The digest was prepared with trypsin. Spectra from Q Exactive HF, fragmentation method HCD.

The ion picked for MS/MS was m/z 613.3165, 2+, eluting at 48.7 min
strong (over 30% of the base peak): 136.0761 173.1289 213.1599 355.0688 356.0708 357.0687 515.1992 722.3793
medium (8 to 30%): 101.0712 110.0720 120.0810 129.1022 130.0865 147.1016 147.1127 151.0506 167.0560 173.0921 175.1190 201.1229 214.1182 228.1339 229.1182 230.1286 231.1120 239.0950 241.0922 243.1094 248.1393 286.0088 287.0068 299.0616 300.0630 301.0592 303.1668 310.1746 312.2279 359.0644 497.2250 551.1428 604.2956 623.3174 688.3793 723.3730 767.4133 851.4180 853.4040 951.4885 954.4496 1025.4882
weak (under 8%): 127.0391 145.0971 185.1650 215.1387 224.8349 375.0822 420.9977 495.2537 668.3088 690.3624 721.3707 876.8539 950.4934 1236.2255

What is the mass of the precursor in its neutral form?
In daltons, 1224.618, from (m/z − 1.00728) × 2.

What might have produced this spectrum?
{"QFVEVQNAYK": "99%"}

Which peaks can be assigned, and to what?
101.07 [a1+], 120.08 [Imm-F], 129.10 [y1-H2O+], 130.09 [y1-NH3+], 136.08 [Imm-Y], 147.11 [y1+], 248.14 [a2+], 310.17 [y2+], 495.25 [y4+], 623.32 [y5+], 722.38 [y6+], 851.42 [y7+], 950.49 [y8+]